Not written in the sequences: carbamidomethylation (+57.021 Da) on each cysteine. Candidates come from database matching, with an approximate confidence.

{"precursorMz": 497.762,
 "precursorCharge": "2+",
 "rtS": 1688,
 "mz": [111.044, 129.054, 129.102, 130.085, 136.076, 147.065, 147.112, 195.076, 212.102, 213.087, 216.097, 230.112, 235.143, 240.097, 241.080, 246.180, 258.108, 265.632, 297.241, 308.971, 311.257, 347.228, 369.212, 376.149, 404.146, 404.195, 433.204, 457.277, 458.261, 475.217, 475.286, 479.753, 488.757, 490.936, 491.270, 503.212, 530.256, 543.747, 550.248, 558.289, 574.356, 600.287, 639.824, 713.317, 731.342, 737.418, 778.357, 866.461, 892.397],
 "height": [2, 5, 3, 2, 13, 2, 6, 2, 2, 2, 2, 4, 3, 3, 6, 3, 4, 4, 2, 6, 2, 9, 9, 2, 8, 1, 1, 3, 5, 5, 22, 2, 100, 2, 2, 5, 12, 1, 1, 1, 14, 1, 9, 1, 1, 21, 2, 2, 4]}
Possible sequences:
#1 QEYVQTVK, 0.99
Elemental formula: C44H71N11O15
Monoisotopic mass: 993.5131 Da
Share of listed intensity explained: 74%
Bond coverage: 7 of 7
Protein match: Annexin A1 (ANXA1, P04083)
Residues: 19-26
Protein's organism: Homo sapiens
Stretches of unproven order: none
Peaks accounted for: 129.102 is y1-18, 130.085 is y1-17, 136.076 is imm Y, 147.112 is y1, 230.112 is a2, 240.097 is b2-18, 241.080 is b2-17, 246.180 is y2, 258.108 is b2, 347.228 is y3, 369.212 is y6^2, 404.146 is b3-17, 457.277 is y4-18, 458.261 is y4-17, 475.286 is y4, 488.757 is prec-18^2, 503.212 is b4-17, 574.356 is y5, 737.418 is y6, 866.461 is y7

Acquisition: The analysed material came from Homo sapiens. Dissociation method: HCD.